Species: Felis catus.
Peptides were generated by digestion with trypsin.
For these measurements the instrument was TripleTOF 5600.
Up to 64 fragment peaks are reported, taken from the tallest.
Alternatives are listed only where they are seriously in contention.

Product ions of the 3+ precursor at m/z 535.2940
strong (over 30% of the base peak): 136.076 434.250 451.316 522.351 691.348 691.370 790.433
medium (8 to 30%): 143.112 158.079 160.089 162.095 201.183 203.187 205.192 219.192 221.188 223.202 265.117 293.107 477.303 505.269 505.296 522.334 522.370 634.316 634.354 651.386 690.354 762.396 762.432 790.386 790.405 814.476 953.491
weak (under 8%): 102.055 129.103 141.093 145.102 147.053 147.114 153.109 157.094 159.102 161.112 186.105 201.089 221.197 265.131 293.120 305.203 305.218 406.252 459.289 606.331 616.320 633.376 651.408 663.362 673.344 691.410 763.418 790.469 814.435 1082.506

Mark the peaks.
imm E (102.06); imm Y (136.08); internal AE (201.09); a1 (406.25); b1 (434.25); y1 (451.32); a2 (477.30); b2 (505.30); y2 (522.35); a3 (606.33); b3-H2O (616.32); y3-H2O (633.38); y3 (651.41); a4 (663.36); b4-H2O (673.34); b4 (691.35); a5 (762.43); b5 (790.43); y4 (814.48); b6 (953.49)

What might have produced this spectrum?
[+304.2054]-EAEGVYEAK[+304.2054]
Chance of being right: 99%
Could also be: n/a